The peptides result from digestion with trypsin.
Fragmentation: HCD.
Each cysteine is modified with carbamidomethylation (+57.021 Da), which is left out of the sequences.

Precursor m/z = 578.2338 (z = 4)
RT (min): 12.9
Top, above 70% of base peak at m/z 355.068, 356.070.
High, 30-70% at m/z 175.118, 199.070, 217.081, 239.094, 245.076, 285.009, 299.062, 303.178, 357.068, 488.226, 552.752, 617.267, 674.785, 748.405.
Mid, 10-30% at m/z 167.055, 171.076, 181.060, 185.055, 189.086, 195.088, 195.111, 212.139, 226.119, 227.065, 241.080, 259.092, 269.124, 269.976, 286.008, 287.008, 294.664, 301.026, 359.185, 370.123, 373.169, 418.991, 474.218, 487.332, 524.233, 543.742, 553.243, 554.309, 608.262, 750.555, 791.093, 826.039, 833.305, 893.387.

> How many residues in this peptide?
18 residues in total.

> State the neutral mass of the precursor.
In daltons, 2308.906, from (m/z − 1.00728) × 4.

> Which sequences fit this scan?
SEKEDEDEDEEEEEREQR (confident)

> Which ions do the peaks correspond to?
y1 175.12
y2 303.18
y4²⁺ 294.66
y5²⁺ 359.19
y7²⁺ 488.23
y8²⁺ 552.75
y9²⁺ 617.27
y10²⁺ 674.79
b2 217.08
b4 474.22
b7 833.31
y8-H2O²⁺ 543.74
y9-H2O²⁺ 608.26
b2-H2O 199.07
a2 189.09
int. KED 373.17

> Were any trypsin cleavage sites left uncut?
Missed cleavage count: 2; located after K3 and R15.